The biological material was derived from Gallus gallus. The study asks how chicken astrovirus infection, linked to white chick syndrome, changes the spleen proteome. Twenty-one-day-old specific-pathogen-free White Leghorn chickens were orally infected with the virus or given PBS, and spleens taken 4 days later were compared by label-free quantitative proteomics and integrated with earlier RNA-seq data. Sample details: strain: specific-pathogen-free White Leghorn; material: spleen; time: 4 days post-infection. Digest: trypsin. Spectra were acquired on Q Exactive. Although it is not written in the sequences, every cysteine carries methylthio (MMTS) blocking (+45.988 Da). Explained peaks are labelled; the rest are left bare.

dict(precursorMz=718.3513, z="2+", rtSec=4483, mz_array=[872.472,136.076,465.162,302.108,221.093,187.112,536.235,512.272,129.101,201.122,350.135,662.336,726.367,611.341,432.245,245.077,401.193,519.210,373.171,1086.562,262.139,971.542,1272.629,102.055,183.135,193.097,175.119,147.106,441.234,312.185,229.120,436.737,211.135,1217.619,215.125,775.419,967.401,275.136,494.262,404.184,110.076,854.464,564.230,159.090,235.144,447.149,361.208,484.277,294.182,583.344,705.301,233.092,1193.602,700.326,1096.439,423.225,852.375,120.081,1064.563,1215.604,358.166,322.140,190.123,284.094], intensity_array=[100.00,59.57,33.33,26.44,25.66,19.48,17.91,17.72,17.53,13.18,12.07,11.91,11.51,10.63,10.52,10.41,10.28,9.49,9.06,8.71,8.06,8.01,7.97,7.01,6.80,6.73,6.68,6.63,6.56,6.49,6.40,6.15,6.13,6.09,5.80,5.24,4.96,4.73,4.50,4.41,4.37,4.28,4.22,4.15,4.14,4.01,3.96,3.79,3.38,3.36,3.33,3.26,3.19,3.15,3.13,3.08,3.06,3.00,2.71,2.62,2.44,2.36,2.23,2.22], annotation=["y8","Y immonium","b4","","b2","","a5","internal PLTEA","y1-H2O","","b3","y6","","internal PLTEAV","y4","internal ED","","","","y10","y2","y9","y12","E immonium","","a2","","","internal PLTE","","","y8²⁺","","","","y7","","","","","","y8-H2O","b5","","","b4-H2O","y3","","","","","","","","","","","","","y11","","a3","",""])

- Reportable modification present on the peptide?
  No modifications to list.

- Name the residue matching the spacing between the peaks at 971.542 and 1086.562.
  The gap comes to 115.020. The residue that fits is aspartate (D), residue mass 115.027.

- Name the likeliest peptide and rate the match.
  YGEDVPLTEAVDK
Probability: 99%
Other possibilities: none close